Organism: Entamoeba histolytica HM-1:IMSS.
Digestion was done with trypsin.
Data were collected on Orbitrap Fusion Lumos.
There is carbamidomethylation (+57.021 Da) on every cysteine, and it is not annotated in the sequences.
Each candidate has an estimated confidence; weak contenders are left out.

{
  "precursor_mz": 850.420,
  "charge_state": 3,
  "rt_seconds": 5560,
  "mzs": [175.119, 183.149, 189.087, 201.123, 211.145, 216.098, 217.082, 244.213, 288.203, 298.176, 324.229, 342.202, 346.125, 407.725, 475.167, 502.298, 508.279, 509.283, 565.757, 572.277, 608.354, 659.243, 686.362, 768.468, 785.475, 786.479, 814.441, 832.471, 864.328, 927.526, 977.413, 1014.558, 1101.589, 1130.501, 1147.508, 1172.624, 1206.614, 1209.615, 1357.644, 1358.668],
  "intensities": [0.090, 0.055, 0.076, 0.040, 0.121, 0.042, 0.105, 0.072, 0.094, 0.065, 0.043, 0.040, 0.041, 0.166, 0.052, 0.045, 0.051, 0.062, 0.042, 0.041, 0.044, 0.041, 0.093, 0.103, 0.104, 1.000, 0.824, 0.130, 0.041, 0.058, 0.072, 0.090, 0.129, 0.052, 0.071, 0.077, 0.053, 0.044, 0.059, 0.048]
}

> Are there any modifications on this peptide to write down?
Yes. Modification entry: oxidation on M7.

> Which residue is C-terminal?
Arginine [R].

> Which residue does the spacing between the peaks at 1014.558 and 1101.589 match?
A gap of 87.031 fits serine (S), residue mass 87.032.

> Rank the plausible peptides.
SEEEIEM[Oxidation]LLTWASSLPSLNVER
P(correct): 0.99
Also possible: none in contention

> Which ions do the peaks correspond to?
814.441 = y7 | 407.725 = y7^2+ | 1101.589 = y10 | 211.145 = internal LP | 217.082 = b2 | 175.119 = y1 | 1014.558 = y9 | 1172.624 = y11 | 189.087 = a2 | 977.413 = b8 | 298.176 = internal SLP | 927.526 = y8 | 183.149 = internal LP-CO | 475.167 = b4 | 864.328 = b7 | 346.125 = b3 | 201.123 = internal SL